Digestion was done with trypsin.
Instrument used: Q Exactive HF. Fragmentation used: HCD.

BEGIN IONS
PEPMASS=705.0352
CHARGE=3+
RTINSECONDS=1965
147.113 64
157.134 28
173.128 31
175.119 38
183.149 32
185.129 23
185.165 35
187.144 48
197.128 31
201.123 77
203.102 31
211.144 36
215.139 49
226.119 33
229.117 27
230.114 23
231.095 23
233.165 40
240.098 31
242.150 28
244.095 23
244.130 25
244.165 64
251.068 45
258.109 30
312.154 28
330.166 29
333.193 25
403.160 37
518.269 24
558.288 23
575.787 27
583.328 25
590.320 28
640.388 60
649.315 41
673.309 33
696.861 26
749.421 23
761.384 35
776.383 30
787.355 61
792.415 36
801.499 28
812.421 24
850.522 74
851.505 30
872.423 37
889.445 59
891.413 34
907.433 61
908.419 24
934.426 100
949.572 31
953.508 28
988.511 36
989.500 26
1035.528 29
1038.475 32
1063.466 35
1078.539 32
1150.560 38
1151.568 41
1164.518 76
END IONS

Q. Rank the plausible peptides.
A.
1. VKGNQLPLVTEFNDENAPK - almost certain

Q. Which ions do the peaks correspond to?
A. 934.426 = y8, 1164.518 = y10, 850.522 = b8, 244.165 = y2, 147.113 = y1, 787.355 = y7, 211.144 = b2-NH3, 1063.466 = y9, 673.309 = y6, 949.572 = b9, 330.166 = internal VTE, 312.154 = internal VTE-H2O, 558.288 = y5